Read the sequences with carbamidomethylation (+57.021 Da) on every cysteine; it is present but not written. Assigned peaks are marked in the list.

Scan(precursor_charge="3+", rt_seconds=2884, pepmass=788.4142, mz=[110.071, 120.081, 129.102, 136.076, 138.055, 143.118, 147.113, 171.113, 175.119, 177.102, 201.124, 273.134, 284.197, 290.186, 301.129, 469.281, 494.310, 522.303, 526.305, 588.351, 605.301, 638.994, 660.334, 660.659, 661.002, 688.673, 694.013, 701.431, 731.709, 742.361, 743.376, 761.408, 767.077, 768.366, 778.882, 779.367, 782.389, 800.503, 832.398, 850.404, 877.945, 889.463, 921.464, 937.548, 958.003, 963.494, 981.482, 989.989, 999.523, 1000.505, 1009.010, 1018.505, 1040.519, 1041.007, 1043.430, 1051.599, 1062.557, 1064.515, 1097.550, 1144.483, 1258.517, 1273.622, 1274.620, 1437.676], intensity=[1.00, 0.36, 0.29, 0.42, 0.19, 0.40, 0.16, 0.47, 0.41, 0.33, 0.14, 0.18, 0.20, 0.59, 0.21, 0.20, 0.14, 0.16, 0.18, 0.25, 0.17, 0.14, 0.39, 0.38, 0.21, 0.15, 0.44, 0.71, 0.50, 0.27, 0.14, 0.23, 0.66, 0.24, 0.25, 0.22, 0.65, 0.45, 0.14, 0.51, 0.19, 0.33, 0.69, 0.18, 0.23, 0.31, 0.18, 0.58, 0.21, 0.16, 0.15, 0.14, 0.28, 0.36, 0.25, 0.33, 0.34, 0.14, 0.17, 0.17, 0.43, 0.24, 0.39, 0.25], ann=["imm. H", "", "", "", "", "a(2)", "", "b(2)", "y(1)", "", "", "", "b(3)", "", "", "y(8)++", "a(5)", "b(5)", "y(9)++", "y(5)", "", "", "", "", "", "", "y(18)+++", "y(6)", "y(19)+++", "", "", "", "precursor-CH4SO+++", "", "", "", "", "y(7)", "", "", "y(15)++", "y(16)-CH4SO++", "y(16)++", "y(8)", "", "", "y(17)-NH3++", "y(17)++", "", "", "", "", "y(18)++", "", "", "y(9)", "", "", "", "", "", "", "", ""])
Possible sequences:
1. AVLTHSDLNM(ox)DVNHVITQALR (prob. 0.90)
PTMs: oxidation on M10; Formula: C100H167N31O33S; Monoisotopic mass: 2362.2063 Da; Precursor error: +6.1 ppm; Backbone bonds with an ion: 11 of 20; Measured neutral mass: 2362.221 Da

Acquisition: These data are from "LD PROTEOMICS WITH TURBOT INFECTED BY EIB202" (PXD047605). Source species: Scophthalmus maximus. Sample conditions: material: liver lipid droplets; time: 48 hours post-injection; treatment: PBS injection (control). The enzyme used for digestion was trypsin. The instrument in this experiment was Q Exactive HF; ions were fragmented by HCD.